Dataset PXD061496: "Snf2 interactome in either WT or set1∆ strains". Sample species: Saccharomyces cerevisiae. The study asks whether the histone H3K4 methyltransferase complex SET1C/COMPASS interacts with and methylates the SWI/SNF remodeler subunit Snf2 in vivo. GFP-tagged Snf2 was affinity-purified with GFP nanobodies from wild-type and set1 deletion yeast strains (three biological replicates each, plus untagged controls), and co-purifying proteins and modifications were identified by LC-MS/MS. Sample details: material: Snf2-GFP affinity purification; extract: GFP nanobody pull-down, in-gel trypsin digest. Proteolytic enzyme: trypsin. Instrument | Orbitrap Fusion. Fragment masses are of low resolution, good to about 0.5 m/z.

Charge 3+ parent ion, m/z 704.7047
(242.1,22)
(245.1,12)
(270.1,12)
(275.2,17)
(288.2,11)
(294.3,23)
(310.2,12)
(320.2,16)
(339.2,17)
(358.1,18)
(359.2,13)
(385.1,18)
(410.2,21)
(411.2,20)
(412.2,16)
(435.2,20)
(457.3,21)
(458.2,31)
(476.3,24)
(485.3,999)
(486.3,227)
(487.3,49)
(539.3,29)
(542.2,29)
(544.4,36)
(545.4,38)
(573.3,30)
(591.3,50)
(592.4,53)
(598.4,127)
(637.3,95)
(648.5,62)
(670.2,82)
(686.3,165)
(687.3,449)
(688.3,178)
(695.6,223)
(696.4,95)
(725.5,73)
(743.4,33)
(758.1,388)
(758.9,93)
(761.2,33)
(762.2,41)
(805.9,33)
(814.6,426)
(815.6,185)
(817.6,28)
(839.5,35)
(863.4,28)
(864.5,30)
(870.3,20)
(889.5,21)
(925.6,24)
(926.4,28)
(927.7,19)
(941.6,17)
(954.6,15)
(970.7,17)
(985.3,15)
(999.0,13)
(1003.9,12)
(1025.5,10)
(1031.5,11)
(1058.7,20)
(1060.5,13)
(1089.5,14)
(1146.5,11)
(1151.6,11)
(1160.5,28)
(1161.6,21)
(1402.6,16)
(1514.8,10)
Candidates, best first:
- ENALYD(+57.02)YYALQLLPLQK - very low
Measured neutral mass: 2111.092 Da
Annotation:
410.2 b4-H2O
485.3 y4
486.3 y4 isotope
545.4 b8++
573.3 b5-H2O
591.3 b5
598.4 y5
637.3 b10++
758.1 b12++
814.6 b13++
839.5 y7
926.4 b7
1089.5 b8
1160.5 b9
1161.6 b9 isotope